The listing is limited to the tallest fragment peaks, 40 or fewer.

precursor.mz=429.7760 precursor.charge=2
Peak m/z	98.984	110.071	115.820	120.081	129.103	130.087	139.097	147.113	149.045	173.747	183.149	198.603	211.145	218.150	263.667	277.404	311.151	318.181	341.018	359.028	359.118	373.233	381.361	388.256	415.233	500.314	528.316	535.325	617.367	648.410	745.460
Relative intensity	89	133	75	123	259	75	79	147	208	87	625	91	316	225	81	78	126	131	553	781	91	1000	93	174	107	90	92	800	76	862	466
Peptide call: LPLFGLAK [0.99]
Molecular formula: C43H71N9O9; Precursor error: -0.0 ppm; Share of listed intensity explained: 66%; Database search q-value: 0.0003; Protein's organism: Mus musculus; Order taken from the database: none
Fragment annotation: y1+ = 147.11, y2+ = 218.15, y4+ = 388.26, y5+ = 535.33, y6+ = 648.41, y7+ = 745.46, y7++ = 373.23, b2+ = 211.15, b5+ = 528.32, y1-H2O+ = 129.10, y1-NH3+ = 130.09, a2+ = 183.15, internal LFG = 318.18, internal PLFG = 415.23, imm(F) = 120.08

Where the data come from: The origin of the sample is Mus musculus. Digest: trypsin. Spectra were recorded on Orbitrap Exploris 480 using HCD fragmentation.